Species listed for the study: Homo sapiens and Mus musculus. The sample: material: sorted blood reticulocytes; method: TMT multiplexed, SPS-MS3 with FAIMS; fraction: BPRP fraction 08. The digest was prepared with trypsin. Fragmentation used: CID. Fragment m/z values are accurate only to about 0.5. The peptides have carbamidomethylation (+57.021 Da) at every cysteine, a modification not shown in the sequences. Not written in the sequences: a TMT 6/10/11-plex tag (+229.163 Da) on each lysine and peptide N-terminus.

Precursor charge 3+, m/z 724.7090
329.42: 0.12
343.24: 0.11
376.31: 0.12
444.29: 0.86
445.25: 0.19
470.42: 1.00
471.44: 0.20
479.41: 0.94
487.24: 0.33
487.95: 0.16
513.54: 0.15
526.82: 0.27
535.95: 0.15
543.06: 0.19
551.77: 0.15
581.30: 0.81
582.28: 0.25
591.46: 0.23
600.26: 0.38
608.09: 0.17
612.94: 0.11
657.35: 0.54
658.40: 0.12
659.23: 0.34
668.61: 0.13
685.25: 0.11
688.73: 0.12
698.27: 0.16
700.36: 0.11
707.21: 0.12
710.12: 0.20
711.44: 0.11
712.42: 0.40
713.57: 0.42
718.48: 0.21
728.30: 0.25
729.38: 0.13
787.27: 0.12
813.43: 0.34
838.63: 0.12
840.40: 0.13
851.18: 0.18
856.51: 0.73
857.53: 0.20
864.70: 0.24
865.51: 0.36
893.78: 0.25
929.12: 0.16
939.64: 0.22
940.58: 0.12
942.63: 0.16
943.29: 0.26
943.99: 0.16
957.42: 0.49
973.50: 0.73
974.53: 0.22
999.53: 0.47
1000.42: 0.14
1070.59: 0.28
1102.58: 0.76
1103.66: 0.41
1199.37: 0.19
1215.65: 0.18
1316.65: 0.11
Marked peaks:
y4 444.29
y5 581.30
y6 712.42
y7 813.43
y8 973.50
y8^2 487.24
y9 1102.58
y9^2 551.77
y10 1215.65
y11 1316.65
y11^2 659.23
b1 343.24
b4 657.35
b5 728.30
b6 856.51
b7 957.42
b7^2 479.41
b8 1070.59
b8^2 535.95
b15^2 943.29
b16^2 999.53
b8-18^2 526.82
b9-18^2 591.46
a5 700.36
b3 or b9^2 600.26
y4 M+1 445.25
y5 M+1 582.28
b4 M+1 658.40
b5 M+1 729.38
b6 M+1 857.53
y8 M+1 974.53
y9 M+1 1103.66
Best match: LQEGAQTLECTMHGVLR, 0.99
Modified residues: only the fixed ones; Formula: C88[13C]4H155N26[15N]O29S2; Calculated monoisotopic mass: 2171.1030 Da; Precursor error: +1.0 ppm; Intensity explained: 65%; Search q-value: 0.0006; From protein: NFX1-type zinc finger-containing protein 1 (Znfx1, Q8R151); Position in protein: 722-738; Neutral mass: 2171.105 Da; Residues the ladder does not order: Q2-G4, G14-V15